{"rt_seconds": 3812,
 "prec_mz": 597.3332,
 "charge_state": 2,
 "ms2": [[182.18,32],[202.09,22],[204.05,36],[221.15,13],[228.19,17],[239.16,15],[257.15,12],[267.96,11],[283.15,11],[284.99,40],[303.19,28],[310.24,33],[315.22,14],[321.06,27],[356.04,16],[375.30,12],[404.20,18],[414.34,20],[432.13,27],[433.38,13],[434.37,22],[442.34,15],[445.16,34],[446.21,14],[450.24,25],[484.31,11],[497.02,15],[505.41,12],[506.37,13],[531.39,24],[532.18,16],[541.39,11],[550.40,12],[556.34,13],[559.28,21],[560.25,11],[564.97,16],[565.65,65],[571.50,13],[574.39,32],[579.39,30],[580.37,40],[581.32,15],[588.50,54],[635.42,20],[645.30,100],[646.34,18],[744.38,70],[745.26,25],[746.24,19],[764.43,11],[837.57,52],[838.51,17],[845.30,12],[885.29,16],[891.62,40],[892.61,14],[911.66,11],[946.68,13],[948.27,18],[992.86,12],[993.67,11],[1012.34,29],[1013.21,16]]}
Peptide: SNTFVAELKGK, 0.99
Modifications: none; Calculated monoisotopic mass: 1192.6452 Da; Precursor mass error: +5.6 ppm; Backbone bonds with an ion: 7 of 10; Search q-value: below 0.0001; Protein: Malate dehydrogenase (mdh, P61891); Residues: 154-164; Species: Escherichia coli; Stretches of unproven order: S1-N2, L8-K9, G10-K11
Assigned peaks:
645.30	y6
744.38	y7
588.50	p-18^2
284.99	b3-18
891.62	y8
204.05	y2
445.16	y4
574.39	y5
303.19	b3
432.13	b4-18
450.24	b4
745.26	y7 13C
202.09	b2
646.34	y6 13C
497.02	y9^2
315.22	y3-17
892.61	y8 13C
556.34	y5-18

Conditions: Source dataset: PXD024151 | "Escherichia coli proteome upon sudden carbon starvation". Species of origin: Escherichia coli. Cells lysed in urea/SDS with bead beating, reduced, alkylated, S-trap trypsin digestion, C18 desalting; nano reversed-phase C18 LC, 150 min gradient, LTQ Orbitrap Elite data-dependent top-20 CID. The sample: material: cells. Proteins were digested with trypsin. Recorded with CID fragmentation (instrument: LTQ Orbitrap Elite). The fragment scans are low resolution (about ±0.5 m/z).